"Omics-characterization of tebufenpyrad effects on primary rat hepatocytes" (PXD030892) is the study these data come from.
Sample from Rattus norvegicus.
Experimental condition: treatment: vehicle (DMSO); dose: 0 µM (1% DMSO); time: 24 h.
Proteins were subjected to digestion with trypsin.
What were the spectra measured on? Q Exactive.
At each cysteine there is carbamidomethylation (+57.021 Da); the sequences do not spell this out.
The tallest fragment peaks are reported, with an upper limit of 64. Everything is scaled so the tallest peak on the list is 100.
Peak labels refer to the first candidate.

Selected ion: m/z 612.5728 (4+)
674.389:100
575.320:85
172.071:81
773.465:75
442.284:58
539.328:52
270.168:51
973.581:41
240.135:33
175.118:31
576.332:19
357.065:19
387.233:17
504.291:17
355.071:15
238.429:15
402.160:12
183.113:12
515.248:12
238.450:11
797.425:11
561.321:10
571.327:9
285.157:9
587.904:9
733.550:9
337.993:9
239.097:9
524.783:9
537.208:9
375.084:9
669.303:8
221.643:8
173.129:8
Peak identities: 175.118 = y1 +R, 504.291 = y4 +SNK, 575.320 = y5 +A, 674.389 = y6 +V, 773.465 = y7 +V, 387.233 = y7^2, 973.581 = y9 +SI, 797.425 = y21^3, 172.071 = b2 +GN, 285.157 = b3 +L
Sequences that fit:
* GNLDVDKLNGDWFSIVVASNKR	90%
Formula: C108H171N31O34; Monoisotopic mass: 2446.2605 Da; Bonds covered: 9 of 21; Precursor neutral mass: 2446.262 Da; Residues whose order the peaks leave open: D4-F13, S14-I15, S19-K21